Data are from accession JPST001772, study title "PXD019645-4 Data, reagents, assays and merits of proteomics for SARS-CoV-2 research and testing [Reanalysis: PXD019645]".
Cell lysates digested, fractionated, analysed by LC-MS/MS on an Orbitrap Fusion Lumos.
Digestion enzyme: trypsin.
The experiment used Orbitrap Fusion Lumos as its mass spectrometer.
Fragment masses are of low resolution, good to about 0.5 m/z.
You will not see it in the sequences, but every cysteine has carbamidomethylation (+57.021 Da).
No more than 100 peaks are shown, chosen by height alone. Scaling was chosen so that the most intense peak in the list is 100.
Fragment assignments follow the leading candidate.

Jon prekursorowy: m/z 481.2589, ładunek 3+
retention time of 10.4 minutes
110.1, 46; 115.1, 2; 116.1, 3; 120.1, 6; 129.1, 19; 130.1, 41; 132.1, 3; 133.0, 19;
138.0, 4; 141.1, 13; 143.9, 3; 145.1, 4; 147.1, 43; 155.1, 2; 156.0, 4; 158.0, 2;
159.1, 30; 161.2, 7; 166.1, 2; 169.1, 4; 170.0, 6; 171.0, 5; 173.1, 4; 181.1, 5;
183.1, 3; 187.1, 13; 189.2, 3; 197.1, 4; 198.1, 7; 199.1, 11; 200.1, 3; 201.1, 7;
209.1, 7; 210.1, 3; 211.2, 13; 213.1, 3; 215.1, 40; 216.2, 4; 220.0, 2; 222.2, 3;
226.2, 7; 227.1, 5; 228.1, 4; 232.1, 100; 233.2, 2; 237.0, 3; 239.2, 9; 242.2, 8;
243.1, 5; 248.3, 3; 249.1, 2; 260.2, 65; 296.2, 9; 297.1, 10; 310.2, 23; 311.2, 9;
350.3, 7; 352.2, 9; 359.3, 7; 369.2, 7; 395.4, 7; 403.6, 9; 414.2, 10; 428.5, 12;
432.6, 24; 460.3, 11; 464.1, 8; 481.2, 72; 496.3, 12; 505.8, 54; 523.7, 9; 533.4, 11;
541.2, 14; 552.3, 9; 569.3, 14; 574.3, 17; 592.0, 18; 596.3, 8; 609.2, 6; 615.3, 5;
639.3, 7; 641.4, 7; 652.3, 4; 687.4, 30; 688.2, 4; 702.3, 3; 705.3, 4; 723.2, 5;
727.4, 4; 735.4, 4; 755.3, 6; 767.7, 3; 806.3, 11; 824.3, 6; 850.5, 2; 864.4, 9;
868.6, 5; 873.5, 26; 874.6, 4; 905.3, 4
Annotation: 110.1 is immonium H | 129.1 is y1-H2O | 133.0 is a1 | 147.1 is y1 | 159.1 is immonium W | 232.1 is a2 | 260.2 is y2 or b2 | 359.3 is y3 | 414.2 is b4-H2O | 460.3 is y4 | 505.8 is y8^2 | 533.4 is b9-H2O^2 | 541.2 is y9^2 or a5 | 569.3 is b5 | 574.3 is y5 | 592.0 is b10^2 or y10^2 | 687.4 is y6 | 755.3 is b6 | 868.6 is b7 | 873.5 is y7 | 874.6 is y7+i
Possible sequences:
- CVTAHWLNTVLK, probability 99%
Mods: only the fixed ones | Molecular formula: C65H104N18O17S | Theoretical neutral mass: 1440.7548 Da | Error: +0.1 ppm | Matched intensity: 47% | Bonds covered: 7 of 11 | Precursor neutral mass: 1440.755 Da | Order not fixed by the main ion series: C1-A4, V10-L11